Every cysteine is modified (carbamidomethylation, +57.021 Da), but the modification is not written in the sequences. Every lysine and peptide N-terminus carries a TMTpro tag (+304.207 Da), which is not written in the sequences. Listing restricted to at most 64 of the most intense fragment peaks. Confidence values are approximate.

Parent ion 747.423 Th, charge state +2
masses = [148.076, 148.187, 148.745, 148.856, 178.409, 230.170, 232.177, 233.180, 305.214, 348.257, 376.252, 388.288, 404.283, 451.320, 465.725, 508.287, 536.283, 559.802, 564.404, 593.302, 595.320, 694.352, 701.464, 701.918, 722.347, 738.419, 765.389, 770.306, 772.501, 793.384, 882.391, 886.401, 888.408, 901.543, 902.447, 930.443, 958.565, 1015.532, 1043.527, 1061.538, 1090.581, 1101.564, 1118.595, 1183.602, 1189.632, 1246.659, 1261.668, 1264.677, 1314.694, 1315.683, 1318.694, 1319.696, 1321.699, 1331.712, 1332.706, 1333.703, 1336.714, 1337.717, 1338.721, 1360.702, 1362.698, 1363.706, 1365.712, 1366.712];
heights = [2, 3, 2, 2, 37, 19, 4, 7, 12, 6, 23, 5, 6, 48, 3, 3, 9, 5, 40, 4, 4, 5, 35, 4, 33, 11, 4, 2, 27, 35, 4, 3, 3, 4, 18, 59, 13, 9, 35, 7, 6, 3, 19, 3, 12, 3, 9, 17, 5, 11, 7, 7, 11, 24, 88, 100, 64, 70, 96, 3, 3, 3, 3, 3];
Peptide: ACGEAHLK
Assignment confidence: 0.99
Other candidates: none
PTMs: only the fixed ones
Formula: C52[13C]14H110N14[15N]4O18S
Matched intensity: 41%
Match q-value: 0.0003
Source protein: Deoxyribose-phosphate aldolase (DERA, Q9Y315)
Protein positions: 181-188
Species: Homo sapiens
Fragment ions:
| m/z | ion |
|---|---|
| 305.21 | whole tag |
| 348.26 | a1 |
| 376.25 | b1 |
| 451.32 | y1 |
| 465.73 | b6++ |
| 508.29 | a2 |
| 536.28 | b2 |
| 559.80 | y7++ |
| 564.40 | y2 |
| 593.30 | b3 |
| 694.35 | a4 |
| 701.46 | y3 |
| 722.35 | b4 |
| 738.42 | prec-H2O++ |
| 765.39 | a5 |
| 772.50 | y4 |
| 793.38 | b5 |
| 901.54 | y5 |
| 902.45 | a6 |
| 930.44 | b6 |
| 958.57 | y6 |
| 1015.53 | a7 |
| 1043.53 | b7 |
| 1101.56 | y7-NH3 |
| 1118.60 | y7 |

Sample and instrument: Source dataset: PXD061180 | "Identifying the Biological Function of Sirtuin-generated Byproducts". The sample comes from Homo sapiens. Experimental condition: strain: HCT116; material: cell lysate; extract: soluble fraction after 48-58 °C heat gradient; multiplexed treatments: water control, O-acetyl-ADP-ribose, ADP-ribose, nicotinamide, NAD, AMP (1 mM each). Digestion enzyme: trypsin. Acquisition: HCD on Orbitrap Fusion Lumos.